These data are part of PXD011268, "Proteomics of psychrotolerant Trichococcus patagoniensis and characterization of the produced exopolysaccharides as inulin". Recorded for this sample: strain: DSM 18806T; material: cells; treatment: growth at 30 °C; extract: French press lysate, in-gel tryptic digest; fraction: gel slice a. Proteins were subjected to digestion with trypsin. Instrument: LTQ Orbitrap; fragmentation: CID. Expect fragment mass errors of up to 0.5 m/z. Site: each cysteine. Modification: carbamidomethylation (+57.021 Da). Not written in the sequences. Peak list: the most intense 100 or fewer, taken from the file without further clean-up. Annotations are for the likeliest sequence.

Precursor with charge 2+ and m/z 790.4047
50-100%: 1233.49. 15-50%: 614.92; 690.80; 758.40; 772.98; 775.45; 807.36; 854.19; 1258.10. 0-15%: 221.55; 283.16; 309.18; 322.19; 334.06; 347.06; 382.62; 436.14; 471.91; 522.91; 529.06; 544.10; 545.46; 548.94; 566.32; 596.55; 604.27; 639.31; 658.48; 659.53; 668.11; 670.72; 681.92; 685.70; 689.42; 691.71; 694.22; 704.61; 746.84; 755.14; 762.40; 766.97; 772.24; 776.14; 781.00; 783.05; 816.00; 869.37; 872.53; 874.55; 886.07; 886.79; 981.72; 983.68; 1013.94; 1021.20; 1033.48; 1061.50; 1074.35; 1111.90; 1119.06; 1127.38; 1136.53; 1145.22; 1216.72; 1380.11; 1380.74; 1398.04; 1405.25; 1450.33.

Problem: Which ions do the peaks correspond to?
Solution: 322.19 [y2+], 566.32 [y4+], 694.22 [y5+], 807.36 [y6+], 1136.53 [y9+], 1233.49 [y10+], 1380.74 [y11+], 690.80 [y11++], 347.06 [b3+], 772.98 [b7+], 886.07 [b8+], 1145.22 [b10+], 869.37 [b8-NH3+], 1127.38 [b10-H2O+]

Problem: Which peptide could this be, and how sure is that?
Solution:
1. AQM[+15.9949]PDTLLQMLFR | 99%

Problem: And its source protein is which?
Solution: Pyruvate carboxylase (C8U37_10548, A0A2T5IMW3), residues 598 to 610.